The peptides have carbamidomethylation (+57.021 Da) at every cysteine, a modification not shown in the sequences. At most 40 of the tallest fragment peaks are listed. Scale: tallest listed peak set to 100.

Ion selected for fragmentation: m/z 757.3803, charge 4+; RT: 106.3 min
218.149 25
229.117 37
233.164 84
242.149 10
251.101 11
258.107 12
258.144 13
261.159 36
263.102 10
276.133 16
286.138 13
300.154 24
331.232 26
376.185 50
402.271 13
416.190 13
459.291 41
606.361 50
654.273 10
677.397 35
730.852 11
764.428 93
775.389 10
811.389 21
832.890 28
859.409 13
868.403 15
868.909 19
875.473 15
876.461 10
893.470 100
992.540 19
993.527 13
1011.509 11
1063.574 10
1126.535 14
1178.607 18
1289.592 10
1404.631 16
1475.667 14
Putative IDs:
1. LFDYDTVTSHLSVADAIDAVESAFGALAK (0.99)
Modifications: none
Mass error: +0.0 ppm
Share of listed intensity explained: 84%
Order not shown by the fragments: L1-F2, Y4-D5, T6-D15, A28-K29
Ion assignments: 218.149 = y2+, 331.232 = y3+, 402.271 = y4+, 459.291 = y5+, 606.361 = y6+, 677.397 = y7+, 764.428 = y8+, 893.470 = y9+, 992.540 = y10+, 1063.574 = y11+, 1178.607 = y12+, 261.159 = b2+, 376.185 = b3+, 654.273 = b5+, 832.890 = b15++, 868.403 = b16++, 730.852 = b13-H2O++, 859.409 = b16-H2O++, 233.164 = a2+, 229.117 = internal-ID, 242.149 = internal-GAL, 258.107 = internal-ADA, 258.144 = internal-SVA, 263.102 = internal-FD, 276.133 = internal-AFG, 286.138 = internal-VAD, 300.154 = internal-DAI, 868.909 = b16++ isotope

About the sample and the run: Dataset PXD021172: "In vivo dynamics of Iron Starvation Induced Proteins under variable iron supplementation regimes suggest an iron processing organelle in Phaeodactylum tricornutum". The biological material was derived from Phaeodactylum tricornutum. The protein sample was treated with trypsin for digestion. Instrument | Q Exactive Plus.